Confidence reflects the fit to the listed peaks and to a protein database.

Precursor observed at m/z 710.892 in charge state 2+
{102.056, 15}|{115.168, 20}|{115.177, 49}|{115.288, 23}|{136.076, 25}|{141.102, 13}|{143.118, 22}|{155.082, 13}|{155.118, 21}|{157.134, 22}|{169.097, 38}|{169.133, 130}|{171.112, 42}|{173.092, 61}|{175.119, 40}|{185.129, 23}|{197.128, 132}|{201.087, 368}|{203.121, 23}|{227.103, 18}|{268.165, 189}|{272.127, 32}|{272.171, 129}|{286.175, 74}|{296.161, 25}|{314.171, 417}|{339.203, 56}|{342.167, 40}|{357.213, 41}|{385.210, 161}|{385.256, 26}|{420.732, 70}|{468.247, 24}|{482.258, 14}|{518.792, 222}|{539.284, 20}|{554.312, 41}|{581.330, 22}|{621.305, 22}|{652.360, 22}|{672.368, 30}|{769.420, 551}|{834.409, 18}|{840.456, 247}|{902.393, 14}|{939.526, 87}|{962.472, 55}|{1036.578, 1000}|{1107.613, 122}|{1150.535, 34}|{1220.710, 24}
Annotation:
y1 +R 175.12
y2 +P 272.17
y3 +L 385.26
y6 +GTE 672.37
y7 +P 769.42
y8 +A 840.46
y8++ 420.73
y9 +V 939.53
y10 +P 1036.58
y10++ 518.79
y11 +A 1107.61
y11++ 554.31
y12 +I 1220.71
b2 +AE 201.09
b3 +I 314.17
b4 +A 385.21
b5 +P 482.26
b6 +V 581.33
b7 +A 652.36
b3-H2O 296.16
a2 173.09
a3 286.18
a4 357.21
int. AP-CO 141.10
int. VA-CO 143.12
int. PG 155.08
int. IA-CO 157.13
int. AP 169.10
int. PV-CO 169.13
int. VA 171.11
int. IA 185.13
int. PV 197.13
int. APV 268.17
int. APVA 339.20
immonium E 102.06
Peptide candidates:
* AEIAPVAPGTELPR (confident)
Formula: C63H105N17O20
Share of listed intensity explained: 91%
Protein's organism: Paracoccus denitrificans
Residues whose order the peaks leave open: A1-E2, G9-E11

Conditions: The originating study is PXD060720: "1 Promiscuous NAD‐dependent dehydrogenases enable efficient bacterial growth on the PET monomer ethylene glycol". Source species: Paracoccus denitrificans SD1. Experimental condition: material: cells. Enzyme used for proteolysis: trypsin. The instrument in this experiment was Orbitrap Exploris 480; ions were fragmented by HCD.